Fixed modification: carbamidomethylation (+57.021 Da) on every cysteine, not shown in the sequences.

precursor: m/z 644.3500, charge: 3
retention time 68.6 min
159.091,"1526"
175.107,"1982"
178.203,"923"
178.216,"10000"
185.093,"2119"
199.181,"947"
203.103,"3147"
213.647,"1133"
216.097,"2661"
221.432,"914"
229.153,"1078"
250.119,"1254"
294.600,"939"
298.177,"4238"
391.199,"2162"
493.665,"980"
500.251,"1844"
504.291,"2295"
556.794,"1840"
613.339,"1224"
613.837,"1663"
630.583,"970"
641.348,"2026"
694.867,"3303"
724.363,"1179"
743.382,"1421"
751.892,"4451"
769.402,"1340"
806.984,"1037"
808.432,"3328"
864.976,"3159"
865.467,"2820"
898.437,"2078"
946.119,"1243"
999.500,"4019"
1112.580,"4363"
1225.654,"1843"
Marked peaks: 504.291 y3, 641.348 y4, 769.402 y5, 898.437 y6, 999.500 y7, 500.251 y7^2+, 1112.580 y8, 556.794 y8^2+, 1225.654 y9, 613.339 y9^2+, 694.867 y10^2+, 751.892 y11^2+, 808.432 y12^2+, 864.976 y13^2+, 203.103 b2, 743.382 y11-NH3^2+, 185.093 b2-H2O, 298.177 b3-H2O, 175.107 a2, 391.199 int. LNY, 613.837 y9^2+ M+1
Candidate: TTLLNYILTEQHSK(+114.04)R
Confidence: near certain
Modifications: a diglycine remnant of ubiquitin on K14 | Molecular formula: C84H139N25O27 | Monoisotopic mass: 1930.0272 Da | Precursor error: +0.5 ppm | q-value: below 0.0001 | Neutral mass: 1930.028 Da | Order not shown by the fragments: S13-R15

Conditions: Sample origin: Homo sapiens. Recorded for this sample: strain: HEK293T; material: cells; genotype: mysterin wild type overexpression; extract: K-ε-GG ubiquitin remnant peptide enrichment. Enzyme used for proteolysis: trypsin. Fragmentation by HCD; spectra measured on Orbitrap Fusion Lumos.